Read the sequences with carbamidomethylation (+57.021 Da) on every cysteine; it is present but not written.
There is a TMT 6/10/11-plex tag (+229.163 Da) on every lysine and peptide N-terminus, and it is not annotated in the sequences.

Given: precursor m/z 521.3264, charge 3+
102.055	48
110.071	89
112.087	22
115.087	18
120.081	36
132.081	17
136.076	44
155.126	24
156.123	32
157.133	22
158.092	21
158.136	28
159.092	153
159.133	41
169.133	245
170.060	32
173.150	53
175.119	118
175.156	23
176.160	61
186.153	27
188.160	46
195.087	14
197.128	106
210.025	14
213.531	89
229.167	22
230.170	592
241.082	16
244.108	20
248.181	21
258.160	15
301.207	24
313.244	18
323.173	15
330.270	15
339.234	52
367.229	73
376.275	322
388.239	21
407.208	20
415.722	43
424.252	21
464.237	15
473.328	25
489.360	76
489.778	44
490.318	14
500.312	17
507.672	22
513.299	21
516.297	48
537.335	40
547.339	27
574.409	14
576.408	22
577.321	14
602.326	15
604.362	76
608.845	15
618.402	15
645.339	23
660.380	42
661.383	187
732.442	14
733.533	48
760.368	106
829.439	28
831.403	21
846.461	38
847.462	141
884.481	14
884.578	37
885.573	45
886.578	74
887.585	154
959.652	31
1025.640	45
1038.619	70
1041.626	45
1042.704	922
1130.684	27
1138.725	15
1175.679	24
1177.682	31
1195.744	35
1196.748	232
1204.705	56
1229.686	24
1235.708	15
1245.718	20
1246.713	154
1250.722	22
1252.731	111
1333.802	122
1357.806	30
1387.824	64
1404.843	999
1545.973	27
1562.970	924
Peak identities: 102.055 Imm-E; 110.071 Imm-H; 136.076 Imm-Y; 230.170 cleaved tag; 339.234 a(1); 367.229 b(1); 376.275 y(1); 424.252 b(2); 537.335 b(3); 733.533 y(2); 829.439 b(5); 1025.640 y(4); 1138.725 y(5); 1195.744 y(6)
Ranked matches:
  HGLYEKK | good, 90%
Modifications: only the fixed ones
Monoisotopic mass: 1560.9596 Da
Mass error: -1.5 ppm
Explained intensity: 18%
Protein match: Small ribosomal subunit protein eS24 (RPS24, P62847)
Protein's organism: Homo sapiens

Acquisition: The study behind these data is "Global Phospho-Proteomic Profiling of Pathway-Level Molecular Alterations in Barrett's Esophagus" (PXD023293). Species: Homo sapiens. Proteins were subjected to digestion with trypsin. The instrument was Q Exactive HF-X. Peaks come from MaxQuant's processed lists, in which most multiply charged fragments are given as 1+.